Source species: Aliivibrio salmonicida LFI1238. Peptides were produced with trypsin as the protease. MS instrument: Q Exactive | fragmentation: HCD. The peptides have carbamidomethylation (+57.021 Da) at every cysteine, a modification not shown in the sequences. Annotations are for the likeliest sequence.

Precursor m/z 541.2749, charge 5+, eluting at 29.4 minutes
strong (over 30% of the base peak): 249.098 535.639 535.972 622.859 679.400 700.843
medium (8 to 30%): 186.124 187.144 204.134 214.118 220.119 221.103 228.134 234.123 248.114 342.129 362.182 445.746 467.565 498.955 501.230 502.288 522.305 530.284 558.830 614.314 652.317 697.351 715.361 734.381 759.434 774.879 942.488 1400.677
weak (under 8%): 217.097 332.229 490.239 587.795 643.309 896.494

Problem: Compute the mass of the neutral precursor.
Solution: 2701.338 Da, from (m/z − 1.00728) × 5.

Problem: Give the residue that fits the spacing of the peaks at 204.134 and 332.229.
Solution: The observed gap, 128.095, agrees with the residue mass of lysine (K), 128.095.

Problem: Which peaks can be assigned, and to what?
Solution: 204.134 [y2]; 332.229 [y3]; 759.434 [y7]; 896.494 [y8]; 530.284 [y9(2+)]; 587.795 [y10(2+)]; 652.317 [y11(2+)]; 1400.677 [y12]; 700.843 [y12(2+)]; 467.565 [y12(3+)]; 501.230 [b5]; 614.314 [b6]; 715.361 [b7]; 942.488 [b9]; 186.124 [y2-H2O]; 643.309 [y11-H2O(2+)]; 697.351 [b7-H2O]; 342.129 [PED internal]

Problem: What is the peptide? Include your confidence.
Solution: KAGDELTINVNFPEDYHAENLKGK
Confidence: 0.99

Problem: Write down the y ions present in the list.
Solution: y2, y3, y7, y8, y9, y10, y11 and y12.

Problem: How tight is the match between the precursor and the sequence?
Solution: The calculated m/z comes out at 541.2742, for an error of +1.2 ppm.